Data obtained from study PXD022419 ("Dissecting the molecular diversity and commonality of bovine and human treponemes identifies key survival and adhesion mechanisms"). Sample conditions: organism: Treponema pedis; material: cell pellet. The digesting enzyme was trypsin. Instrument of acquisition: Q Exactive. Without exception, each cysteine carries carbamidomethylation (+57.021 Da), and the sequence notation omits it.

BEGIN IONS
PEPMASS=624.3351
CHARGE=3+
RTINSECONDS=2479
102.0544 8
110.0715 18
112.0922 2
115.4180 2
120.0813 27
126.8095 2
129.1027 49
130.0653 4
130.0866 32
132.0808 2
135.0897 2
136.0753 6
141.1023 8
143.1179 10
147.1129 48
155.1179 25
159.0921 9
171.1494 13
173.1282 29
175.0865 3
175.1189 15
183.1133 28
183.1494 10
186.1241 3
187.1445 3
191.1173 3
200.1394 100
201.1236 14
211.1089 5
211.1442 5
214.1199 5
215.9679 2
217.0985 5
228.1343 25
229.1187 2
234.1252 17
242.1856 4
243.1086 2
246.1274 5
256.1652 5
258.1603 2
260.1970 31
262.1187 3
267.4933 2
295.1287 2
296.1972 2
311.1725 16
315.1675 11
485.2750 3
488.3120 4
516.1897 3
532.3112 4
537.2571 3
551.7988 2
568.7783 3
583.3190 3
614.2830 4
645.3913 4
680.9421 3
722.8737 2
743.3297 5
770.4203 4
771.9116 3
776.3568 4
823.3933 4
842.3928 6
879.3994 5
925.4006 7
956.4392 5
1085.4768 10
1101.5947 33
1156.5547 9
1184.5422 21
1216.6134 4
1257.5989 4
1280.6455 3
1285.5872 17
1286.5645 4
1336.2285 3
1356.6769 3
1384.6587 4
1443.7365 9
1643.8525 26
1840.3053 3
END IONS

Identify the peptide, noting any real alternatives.
NLTVNIDARPSSDEVLK
How sure: secure, 99%

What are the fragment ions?
102.0544 Imm-E; 129.1027 y_1-H2O; 130.0866 y_1-NH3; 147.1129 y_1; 200.1394 a_2; 211.1089 b_2-NH3; 228.1343 b_2; 242.1856 y_2-H2O; 260.1970 y_2; 311.1725 b_3-H2O; 315.1675 internal TVN; 488.3120 y_4; 771.9116 y_14²⁺; 1101.5947 y_10; 1216.6134 y_11; 1443.7365 y_13; 1643.8525 y_15

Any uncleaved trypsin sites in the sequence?
None present.

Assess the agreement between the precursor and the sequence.
A theoretical m/z of 624.3338 puts the error at +2.1 ppm.

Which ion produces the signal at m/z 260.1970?
m/z 260.1970 = y_2; the last 2 residues (LK), charge 1+.

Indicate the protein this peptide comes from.
Adenylate kinase (adk, S6A923, Treponema pedis), residues 185 to 201.